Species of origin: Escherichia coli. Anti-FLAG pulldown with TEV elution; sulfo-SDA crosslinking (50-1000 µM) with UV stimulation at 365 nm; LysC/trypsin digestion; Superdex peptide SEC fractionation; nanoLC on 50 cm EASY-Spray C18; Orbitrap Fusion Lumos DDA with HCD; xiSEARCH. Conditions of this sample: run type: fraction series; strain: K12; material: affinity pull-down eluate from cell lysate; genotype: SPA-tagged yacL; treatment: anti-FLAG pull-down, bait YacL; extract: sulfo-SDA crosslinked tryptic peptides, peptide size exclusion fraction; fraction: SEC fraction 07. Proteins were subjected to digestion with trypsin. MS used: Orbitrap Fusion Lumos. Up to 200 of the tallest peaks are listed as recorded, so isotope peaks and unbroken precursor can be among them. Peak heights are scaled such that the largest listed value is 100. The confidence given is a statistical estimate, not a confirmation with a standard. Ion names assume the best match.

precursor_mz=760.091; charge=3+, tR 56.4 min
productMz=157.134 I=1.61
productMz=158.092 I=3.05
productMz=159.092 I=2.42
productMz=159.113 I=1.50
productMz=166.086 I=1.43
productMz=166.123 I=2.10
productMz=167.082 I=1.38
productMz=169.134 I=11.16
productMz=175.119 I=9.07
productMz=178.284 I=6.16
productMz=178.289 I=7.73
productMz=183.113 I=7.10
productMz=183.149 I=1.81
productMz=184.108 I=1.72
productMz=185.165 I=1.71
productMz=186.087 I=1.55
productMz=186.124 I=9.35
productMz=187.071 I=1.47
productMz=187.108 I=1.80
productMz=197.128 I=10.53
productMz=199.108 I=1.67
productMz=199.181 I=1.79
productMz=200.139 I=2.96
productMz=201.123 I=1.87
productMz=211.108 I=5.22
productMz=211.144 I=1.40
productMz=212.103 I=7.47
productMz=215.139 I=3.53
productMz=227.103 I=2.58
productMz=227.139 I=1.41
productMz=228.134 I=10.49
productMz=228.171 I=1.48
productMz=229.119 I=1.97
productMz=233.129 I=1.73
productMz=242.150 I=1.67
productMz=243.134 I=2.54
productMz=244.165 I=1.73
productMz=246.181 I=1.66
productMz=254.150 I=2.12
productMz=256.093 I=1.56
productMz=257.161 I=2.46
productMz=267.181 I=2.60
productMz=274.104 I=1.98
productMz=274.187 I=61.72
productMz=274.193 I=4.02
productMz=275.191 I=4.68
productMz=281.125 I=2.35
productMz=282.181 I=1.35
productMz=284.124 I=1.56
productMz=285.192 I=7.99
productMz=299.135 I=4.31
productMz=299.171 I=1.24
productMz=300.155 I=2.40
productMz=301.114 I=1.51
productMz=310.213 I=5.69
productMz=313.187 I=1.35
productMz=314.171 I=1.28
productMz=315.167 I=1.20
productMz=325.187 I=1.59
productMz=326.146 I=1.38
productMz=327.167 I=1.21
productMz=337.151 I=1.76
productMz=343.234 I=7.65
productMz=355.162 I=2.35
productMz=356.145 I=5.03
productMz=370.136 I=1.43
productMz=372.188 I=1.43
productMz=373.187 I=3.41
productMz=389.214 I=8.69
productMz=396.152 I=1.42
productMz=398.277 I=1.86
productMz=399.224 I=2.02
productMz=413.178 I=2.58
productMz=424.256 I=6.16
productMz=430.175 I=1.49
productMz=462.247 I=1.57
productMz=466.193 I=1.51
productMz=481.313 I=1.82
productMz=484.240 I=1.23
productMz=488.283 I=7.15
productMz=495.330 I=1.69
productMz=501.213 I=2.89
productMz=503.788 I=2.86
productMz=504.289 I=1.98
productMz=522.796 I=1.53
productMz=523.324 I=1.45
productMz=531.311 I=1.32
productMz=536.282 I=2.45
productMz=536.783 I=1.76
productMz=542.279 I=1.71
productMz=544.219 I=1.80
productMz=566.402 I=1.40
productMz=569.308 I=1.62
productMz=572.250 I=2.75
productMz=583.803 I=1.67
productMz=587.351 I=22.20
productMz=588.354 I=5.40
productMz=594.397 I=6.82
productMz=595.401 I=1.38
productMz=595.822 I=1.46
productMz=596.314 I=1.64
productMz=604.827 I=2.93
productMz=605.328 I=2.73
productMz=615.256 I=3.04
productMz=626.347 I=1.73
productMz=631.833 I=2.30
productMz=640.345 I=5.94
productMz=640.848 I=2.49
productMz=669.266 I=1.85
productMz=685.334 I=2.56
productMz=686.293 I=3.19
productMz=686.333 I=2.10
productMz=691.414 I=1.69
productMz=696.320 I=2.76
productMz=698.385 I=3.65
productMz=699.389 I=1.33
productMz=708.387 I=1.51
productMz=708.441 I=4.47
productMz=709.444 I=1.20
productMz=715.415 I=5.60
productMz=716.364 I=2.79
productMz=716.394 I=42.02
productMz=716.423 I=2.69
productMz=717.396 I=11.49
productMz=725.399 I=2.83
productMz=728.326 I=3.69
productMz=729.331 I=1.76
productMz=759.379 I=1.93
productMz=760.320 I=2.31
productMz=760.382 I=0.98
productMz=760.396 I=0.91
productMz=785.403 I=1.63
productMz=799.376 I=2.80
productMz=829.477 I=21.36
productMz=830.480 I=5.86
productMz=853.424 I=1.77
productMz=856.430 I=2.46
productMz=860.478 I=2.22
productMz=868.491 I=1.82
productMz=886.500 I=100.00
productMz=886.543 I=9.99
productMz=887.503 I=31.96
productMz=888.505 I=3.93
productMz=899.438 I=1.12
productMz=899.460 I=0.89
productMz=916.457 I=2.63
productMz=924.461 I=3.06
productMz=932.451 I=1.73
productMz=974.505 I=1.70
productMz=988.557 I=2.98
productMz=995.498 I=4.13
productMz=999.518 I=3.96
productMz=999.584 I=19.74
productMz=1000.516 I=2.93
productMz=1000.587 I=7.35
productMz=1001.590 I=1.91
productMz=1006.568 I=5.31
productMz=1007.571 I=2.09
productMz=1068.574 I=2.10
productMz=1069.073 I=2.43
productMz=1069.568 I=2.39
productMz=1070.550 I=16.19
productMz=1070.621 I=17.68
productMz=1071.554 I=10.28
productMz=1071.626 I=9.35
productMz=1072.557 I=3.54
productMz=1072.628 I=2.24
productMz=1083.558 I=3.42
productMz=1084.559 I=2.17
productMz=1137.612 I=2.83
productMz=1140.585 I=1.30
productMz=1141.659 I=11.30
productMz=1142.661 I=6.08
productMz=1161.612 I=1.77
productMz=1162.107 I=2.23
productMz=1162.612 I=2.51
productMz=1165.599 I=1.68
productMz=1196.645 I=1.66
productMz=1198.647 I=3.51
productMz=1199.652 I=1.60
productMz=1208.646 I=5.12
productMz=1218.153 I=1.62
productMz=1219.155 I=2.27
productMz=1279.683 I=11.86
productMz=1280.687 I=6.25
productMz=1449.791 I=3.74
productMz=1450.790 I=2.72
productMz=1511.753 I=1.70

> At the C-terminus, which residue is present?
That is arginine (R).

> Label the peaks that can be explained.
175.12 -> y1 | 274.19 -> y2 | 389.21 -> y3 | 488.28 -> y4 | 587.35 -> y5 | 716.39 -> y6 | 829.48 -> y7 | 886.50 -> y8 | 999.58 -> y9 | 1070.62 -> y10 | 1141.66 -> y11 | 186.12 -> b2 | 285.19 -> b3 | 481.31 -> b5 | 594.40 -> b6 | 708.44 -> b7 | 1006.57 -> b10 | 503.79 -> b10++ | 1137.61 -> b11 | 569.31 -> b11++ | 1208.65 -> b12 | 604.83 -> b12++ | 1279.68 -> b13 | 640.35 -> b13++ | 1449.79 -> b15 | 725.40 -> b15++ | 158.09 -> y1-NH3 | 257.16 -> y2-NH3 | 372.19 -> y3-NH3 | 698.39 -> y6-H2O | 868.49 -> y8-H2O | 267.18 -> b3-H2O | 183.11 -> b4-NH3++ | 691.41 -> b7-NH3 | 988.56 -> b10-H2O | 595.82 -> b12-H2O++ | 596.31 -> b12-NH3++ | 631.83 -> b13-NH3++ | 566.40 -> a6 | 169.13 -> VP-CO internal | 184.11 -> NP-CO internal | 197.13 -> VP internal | 200.14 -> IN-CO internal | 201.12 -> EV-CO internal | 211.11 -> EV-H2O internal | 212.10 -> NP internal | 215.14 -> IE-CO internal | 228.13 -> IN internal | 228.17 -> KV internal | 229.12 -> EV internal | 242.15 -> ALG internal | 243.13 -> IE internal | 281.13 -> PNS-H2O internal | 299.14 -> PNS internal | 300.16 -> GIE internal | 310.21 -> PVI internal | 313.19 -> AALG internal | 314.17 -> VVD internal | 325.19 -> INP internal | 326.15 -> NPN internal | 399.22 -> GIEV internal | 413.18 -> NPNS internal | 424.26 -> PVIN internal | 430.18 -> PNSM internal | 501.21 -> PNSMA internal | 572.25 -> PNSMAA internal | 275.19 -> y2 isotope | 504.29 -> b10++ isotope | 588.35 -> y5 isotope | 595.40 -> b6 isotope | 605.33 -> b12++ isotope | 640.85 -> b13++ isotope | 699.39 -> y6-H2O isotope | 709.44 -> b7 isotope | 717.40 -> y6 isotope | 830.48 -> y7 isotope | 887.50 -> y8 isotope | 888.51 -> y8 2nd isotope | 1000.59 -> y9 isotope | 1001.59 -> y9 2nd isotope | 1007.57 -> b10 isotope | 1071.63 -> y10 isotope | 1072.63 -> y10 2nd isotope | 1142.66 -> y11 isotope | 1280.69 -> b13 isotope | 1450.79 -> b15 isotope

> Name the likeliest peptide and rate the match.
1. GKVPVINPNSMAALGIEVVDVR (confident, 99%)